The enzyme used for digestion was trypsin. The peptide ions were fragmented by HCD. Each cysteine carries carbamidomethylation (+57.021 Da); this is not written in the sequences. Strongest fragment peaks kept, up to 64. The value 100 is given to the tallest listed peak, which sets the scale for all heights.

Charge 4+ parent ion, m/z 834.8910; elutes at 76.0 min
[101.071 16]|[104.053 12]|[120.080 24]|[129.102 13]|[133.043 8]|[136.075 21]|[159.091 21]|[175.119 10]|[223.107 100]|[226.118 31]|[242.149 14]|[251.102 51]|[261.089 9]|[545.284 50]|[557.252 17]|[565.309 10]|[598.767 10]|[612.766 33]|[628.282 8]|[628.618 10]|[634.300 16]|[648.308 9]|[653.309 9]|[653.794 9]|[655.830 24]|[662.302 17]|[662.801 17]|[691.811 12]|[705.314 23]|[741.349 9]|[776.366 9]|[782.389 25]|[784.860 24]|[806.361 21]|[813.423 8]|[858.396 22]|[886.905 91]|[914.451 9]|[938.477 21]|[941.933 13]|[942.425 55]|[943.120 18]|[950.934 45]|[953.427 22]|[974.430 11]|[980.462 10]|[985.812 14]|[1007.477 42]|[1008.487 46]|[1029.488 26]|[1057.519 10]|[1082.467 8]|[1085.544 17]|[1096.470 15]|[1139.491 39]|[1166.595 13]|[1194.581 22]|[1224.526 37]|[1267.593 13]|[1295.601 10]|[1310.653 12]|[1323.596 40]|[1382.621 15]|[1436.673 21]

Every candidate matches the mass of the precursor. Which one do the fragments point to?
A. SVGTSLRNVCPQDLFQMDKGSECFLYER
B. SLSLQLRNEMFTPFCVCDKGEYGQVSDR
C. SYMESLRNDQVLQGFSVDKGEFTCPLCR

C: SYMESLRNDQVLQGFSVDKGEFTCPLCR. b and y ions with a match: 2 for A, 3 for B and 26 for C.

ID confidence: 99%
Identified fragments: immonium Q at 101.071 | immonium M at 104.053 | immonium F at 120.080 | immonium C(cam) at 133.043 | immonium Y at 136.075 | y1 at 175.119 | a2 at 223.107 | LQ internal at 242.149 | b2 at 251.102 | ME internal at 261.089 | y4 at 545.284 | b10(2+) at 612.766 | y10(2+) at 634.300 | b11-NH3(2+) at 653.794 | b11(2+) at 662.302 | b11(2+) iso1 at 662.801 | y11(2+) at 691.811 | y5 at 705.314 | y12(2+) at 741.349 | y13(2+) at 784.860 | y6 at 806.361 | y14(2+) at 858.396 | y15(2+) at 886.905 | y16-H2O(2+) at 941.933 | y16-NH3(2+) at 942.425 | y16(2+) at 950.934 | y7 at 953.427 | y25(3+) at 985.812 | y17(2+) at 1007.477 | y26(3+) at 1029.488 | y8 at 1082.467 | b9 at 1096.470 | y9 at 1139.491 | b10 at 1224.526 | y10 at 1267.593 | a11 at 1295.601 | b11 at 1323.596 | y11 at 1382.621 | b12 at 1436.673